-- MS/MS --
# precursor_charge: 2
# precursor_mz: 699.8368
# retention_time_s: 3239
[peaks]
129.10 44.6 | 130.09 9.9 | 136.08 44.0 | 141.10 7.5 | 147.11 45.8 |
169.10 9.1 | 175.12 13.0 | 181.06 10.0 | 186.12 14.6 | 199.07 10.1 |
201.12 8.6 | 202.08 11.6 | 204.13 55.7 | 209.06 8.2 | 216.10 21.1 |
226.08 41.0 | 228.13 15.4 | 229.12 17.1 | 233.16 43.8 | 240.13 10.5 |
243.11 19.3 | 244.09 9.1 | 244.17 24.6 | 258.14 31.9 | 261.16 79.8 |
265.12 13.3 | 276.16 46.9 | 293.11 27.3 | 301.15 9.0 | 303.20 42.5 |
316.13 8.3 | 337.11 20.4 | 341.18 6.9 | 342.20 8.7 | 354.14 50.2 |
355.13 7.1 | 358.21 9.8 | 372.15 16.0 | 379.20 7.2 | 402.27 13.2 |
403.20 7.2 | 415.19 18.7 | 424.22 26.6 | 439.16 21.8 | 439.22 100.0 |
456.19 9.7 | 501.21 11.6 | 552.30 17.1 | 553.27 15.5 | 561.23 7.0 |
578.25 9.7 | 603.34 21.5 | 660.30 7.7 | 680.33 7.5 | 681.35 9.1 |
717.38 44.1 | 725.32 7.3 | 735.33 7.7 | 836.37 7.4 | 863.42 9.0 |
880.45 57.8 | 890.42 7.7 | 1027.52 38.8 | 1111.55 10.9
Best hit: ENQFYNSNVVGK - 99%
Mods: none
Precursor mass error: +1.1 ppm
Matched intensity: 46%
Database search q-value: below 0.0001
Protein: Clathrin heavy chain (g.39395, A0A1B6FIJ1)
Precursor neutral mass: 1397.659 Da
Residues whose order the peaks leave open: E1-N2, S7-N8
Fragment annotation: 147.11 [y1+], 204.13 [y2+], 303.20 [y3+], 402.27 [y4+], 603.34 [y6+], 717.38 [y7+], 880.45 [y8+], 1027.52 [y9+], 244.09 [b2+], 372.15 [b3+], 129.10 [y1-H2O+], 130.09 [y1-NH3+], 186.12 [y2-H2O+], 863.42 [y8-NH3+], 226.08 [b2-H2O+], 354.14 [b3-H2O+], 501.21 [b4-H2O+], 216.10 [a2+], 301.15 [int SNV], 316.13 [int NSN], 415.19 [int NSNV], 136.08 [imm Y]

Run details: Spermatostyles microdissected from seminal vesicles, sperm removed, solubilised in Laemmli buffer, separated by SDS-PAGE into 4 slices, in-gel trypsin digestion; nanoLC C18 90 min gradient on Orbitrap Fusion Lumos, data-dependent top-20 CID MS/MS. Conditions of this sample: organism: Cuerna striata; material: spermatostyles (pooled from several males); extract: SDS-PAGE gel slice, in-gel tryptic digest; fraction: gel slice 2. Digestion enzyme: trypsin. Mass spectrometer: Orbitrap Fusion Lumos.